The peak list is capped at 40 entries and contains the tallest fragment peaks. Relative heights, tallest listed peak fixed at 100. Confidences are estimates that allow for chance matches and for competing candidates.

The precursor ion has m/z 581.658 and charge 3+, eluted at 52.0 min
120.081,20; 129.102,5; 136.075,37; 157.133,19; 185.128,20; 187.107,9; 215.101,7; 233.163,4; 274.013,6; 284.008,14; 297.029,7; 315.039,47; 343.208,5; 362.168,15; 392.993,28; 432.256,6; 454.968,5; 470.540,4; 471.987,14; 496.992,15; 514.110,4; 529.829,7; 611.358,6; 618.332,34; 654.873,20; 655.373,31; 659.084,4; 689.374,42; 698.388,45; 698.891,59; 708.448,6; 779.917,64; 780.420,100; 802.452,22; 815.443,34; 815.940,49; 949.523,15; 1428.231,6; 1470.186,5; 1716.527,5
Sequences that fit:
  IAYSSYIFSLVRPAR	99%
Modified residues: none | Molecular formula: C82H127N21O21 | Calculated monoisotopic mass: 1741.9515 Da | Bond coverage: 7 of 14 | Species: Homo sapiens
Ion assignments:
y13²⁺ isotope 780.42
y13²⁺ 779.92
y12²⁺ isotope 698.89
y14²⁺ isotope 815.94
y12²⁺ 698.39
imm Y 136.08
y14²⁺ 815.44
y11²⁺ isotope 655.37
imm F 120.08
y11²⁺ 654.87
b2 185.13
a2 157.13
y9²⁺ 529.83
y10²⁺ 611.36
y3 343.21

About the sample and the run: The sample comes from Homo sapiens. The digest was prepared with trypsin. Precursors were fragmented using HCD.